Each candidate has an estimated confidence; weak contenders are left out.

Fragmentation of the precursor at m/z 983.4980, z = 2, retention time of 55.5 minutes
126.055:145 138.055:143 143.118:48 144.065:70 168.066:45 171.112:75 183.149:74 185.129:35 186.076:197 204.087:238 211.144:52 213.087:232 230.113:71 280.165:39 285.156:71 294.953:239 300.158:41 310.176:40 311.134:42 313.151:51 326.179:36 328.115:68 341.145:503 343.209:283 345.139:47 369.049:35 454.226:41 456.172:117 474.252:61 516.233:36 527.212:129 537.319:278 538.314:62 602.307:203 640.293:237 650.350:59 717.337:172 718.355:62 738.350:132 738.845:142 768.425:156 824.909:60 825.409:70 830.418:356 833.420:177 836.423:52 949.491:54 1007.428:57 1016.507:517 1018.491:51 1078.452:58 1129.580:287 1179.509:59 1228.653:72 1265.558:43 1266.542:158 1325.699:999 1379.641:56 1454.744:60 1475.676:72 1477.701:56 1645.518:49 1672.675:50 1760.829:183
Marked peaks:
y3 +PAR: 343.209
y4 +M: 474.252
y5 +Q: 602.307
y6 +D: 717.337
y7 +L: 830.418
y8 +W: 1016.507
y9 +L: 1129.580
y10 +V: 1228.653
y11 +P: 1325.699
y14^2 +PDQ: 833.420
b2 +IA: 185.129
b3 +D: 300.158
b6 +PDQ: 640.293
b8 +PV: 836.423
b9 +L: 949.491
y3-NH3: 326.179
y14-NH3^2: 824.909
internal-DP: 213.087
internal-DPD: 328.115
internal-PDQ: 341.145
internal-DPDQ: 456.172
internal-PDQPVL: 650.350
y14-NH3^2+i: 825.409
First choice: IADPDQPVLWLDQMPAR picked at isotope +1
Estimated probability: 90%
Elemental formula: C88H137N23O26S
Calculated monoisotopic mass: 1963.9826 Da
Cleavages seen: 11 of 16
Organism: Homo sapiens

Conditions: The biological source of the sample is Homo sapiens. Digestion protease: trypsin. The fragments were produced by HCD.